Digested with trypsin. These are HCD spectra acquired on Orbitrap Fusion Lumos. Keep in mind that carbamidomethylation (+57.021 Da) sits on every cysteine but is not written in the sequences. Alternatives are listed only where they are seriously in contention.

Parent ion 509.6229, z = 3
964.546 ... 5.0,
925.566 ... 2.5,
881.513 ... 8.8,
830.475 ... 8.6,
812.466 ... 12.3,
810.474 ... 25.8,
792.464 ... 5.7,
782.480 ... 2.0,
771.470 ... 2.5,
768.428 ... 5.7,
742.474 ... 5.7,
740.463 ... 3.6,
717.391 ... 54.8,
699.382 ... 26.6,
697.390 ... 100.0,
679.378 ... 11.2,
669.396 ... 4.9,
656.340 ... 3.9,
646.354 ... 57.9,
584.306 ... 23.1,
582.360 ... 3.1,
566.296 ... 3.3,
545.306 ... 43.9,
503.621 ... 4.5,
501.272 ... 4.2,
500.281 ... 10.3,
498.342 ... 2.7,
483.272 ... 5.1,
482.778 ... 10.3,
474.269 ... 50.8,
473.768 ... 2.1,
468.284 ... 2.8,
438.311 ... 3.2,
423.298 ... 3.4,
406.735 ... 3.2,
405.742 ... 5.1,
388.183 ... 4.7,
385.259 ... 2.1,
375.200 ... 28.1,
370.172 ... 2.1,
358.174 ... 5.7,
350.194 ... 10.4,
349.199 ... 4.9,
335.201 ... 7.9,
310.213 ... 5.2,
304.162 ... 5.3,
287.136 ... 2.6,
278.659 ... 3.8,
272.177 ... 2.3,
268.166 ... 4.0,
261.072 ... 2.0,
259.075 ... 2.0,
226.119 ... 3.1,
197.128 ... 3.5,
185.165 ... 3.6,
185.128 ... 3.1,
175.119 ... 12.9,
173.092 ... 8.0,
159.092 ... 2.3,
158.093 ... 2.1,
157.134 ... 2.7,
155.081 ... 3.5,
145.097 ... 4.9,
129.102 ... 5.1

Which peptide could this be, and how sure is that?
N[Deamidated]GSKPVLIATAVAER 99%

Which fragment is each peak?
b(7) at 697.390 | y(6) at 646.354 | y(7) at 717.391 | y(4) at 474.269 | y(5) at 545.306 | y(3) at 375.200 | y(7)-H2O at 699.382 | b(8) at 810.474 | b(6) at 584.306 | y(1) at 175.119 | y(8)-H2O at 812.466 | b(7)-H2O at 679.378 | y(7)-H2O^2 at 350.194 | b(10)-H2O^2 at 482.778 | b(9) at 881.513 | y(8) at 830.475 | AT internal at 173.092 | b(8)-H2O at 792.464 | y(3)-NH3 at 358.174 | y(2) at 304.162 | PVL internal at 310.213 | b(10)-NH3^2 at 483.272 | b(8)^2 at 405.742 | b(10)-H2O at 964.546 | b(7)^2 at 349.199 | AT-CO internal at 145.097 | y(13)-NH3^2 at 669.396 | b(4) at 388.183 | p-H2O^3 at 503.621 | AT-H2O internal at 155.081 | PV internal at 197.128 | PVLI internal at 423.298 | b(6)-H2O at 566.296 | KPVL internal at 438.311 | y(8)-H2O^2 at 406.735 | IA internal at 185.128 | IA-CO internal at 157.134 | y(2)-NH3 at 287.136 | b(4)-H2O at 370.172 | y(1)-NH3 at 158.093 | a(8) at 782.480

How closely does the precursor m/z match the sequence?
The m/z should be 509.6227 in theory, so the error is +0.3 ppm.

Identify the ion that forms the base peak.
You are looking at b(7) at m/z 697.390, which corresponds to the first 7 residues (NGSKPVL), charge 1+.

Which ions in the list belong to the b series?
b4, b6, b7, b8 and b9.